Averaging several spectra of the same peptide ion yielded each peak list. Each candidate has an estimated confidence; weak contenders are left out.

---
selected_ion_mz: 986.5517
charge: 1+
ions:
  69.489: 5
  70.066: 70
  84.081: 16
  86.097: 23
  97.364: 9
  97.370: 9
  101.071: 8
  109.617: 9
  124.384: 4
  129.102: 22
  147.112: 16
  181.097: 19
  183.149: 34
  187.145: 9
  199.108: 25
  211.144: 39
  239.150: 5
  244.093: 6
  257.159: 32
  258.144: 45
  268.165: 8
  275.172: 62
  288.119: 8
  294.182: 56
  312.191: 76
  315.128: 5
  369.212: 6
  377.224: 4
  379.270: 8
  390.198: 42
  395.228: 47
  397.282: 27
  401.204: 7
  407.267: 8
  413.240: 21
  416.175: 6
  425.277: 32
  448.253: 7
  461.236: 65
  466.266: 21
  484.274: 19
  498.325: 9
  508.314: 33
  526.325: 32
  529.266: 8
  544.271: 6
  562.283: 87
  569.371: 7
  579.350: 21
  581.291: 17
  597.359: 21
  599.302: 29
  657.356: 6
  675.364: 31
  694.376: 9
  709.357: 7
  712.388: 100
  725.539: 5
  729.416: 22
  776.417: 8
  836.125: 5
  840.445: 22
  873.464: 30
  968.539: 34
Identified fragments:
147.112,y1+
275.172,y2+
390.198,y3+
461.236,y4+
562.283,y5+
675.364,y6+
776.417,y7+
873.464,y8+
211.144,b2+
312.191,b3+
425.277,b4+
526.325,b5+
597.359,b6+
712.388,b7+
840.445,b8+
129.102,y1-H2O+
257.159,y2-H2O+
544.271,y5-H2O+
657.356,y6-H2O+
407.267,b4-H2O+
508.314,b5-H2O+
579.350,b6-H2O+
694.376,b7-H2O+
183.149,a2+
397.282,a4+
498.325,a5+
569.371,a6+
968.539,precursor-H2O+
181.097,internal PT-H2O
199.108,internal PT
244.093,internal DQ
288.119,internal TAD
315.128,internal ADQ
401.204,internal LTAD
413.240,internal PTLT
416.175,internal TADQ
484.274,internal PTLTA
599.302,internal PTLTAD
70.066,immonium P
84.081,immonium K-NH3
86.097,immonium L/I
101.071,immonium Q
Peptide: LPTLTADQK - 99%
Modifications: none | Theoretical neutral mass: 985.5444 Da | Protein's organism: Escherichia coli

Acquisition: Sample species: Escherichia coli. Note that fragmentation was by HCD.